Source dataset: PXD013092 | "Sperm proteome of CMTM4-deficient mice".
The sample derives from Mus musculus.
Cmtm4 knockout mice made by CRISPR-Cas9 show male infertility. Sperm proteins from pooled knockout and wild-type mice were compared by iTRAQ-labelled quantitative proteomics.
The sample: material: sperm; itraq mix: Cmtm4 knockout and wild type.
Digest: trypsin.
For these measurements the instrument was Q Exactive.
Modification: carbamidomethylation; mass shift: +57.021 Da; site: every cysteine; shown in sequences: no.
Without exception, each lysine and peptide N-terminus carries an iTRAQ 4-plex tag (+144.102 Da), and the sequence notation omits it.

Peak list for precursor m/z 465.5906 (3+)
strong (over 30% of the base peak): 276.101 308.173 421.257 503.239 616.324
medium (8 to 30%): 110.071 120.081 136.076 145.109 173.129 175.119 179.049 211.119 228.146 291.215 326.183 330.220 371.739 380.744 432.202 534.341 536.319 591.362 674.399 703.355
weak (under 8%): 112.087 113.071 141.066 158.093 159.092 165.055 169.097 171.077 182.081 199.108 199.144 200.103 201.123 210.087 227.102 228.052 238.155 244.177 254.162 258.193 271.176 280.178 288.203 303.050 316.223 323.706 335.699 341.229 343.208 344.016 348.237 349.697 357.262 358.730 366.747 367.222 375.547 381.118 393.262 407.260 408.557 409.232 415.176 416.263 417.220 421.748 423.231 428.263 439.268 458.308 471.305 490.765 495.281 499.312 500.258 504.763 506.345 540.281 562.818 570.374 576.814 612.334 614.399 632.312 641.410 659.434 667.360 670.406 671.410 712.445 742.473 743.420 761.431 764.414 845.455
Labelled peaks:
y4	503.239
y2	276.101
b2	421.257
b1	308.173
y5	616.324
b3	534.341
intact tag	145.109
imm Y	136.076
y6	703.355
int SL-CO	173.129
b4	591.362
int AR	228.146
b5-H2O	674.399
y1	179.049
y3	432.202
a3	506.345
a1	280.178
int LAR	341.229
y3-NH3	415.176
a2	393.262
int SLAR	428.263
int SL	201.123
b6-H2O	761.431
imm R-NH3	112.087
int RP	254.162
Best hit: YLLGTSLARPC 99%
Modifications: only the fixed ones | Precursor mass error: -0.7 ppm | Intensity explained: 52% | Backbone bonds with an ion: 10 of 10 | Protein match: Argininosuccinate synthase (Ass1, P16460) | Residues: 87-97 | Taxon: Mus musculus | Neutral mass: 1393.750 Da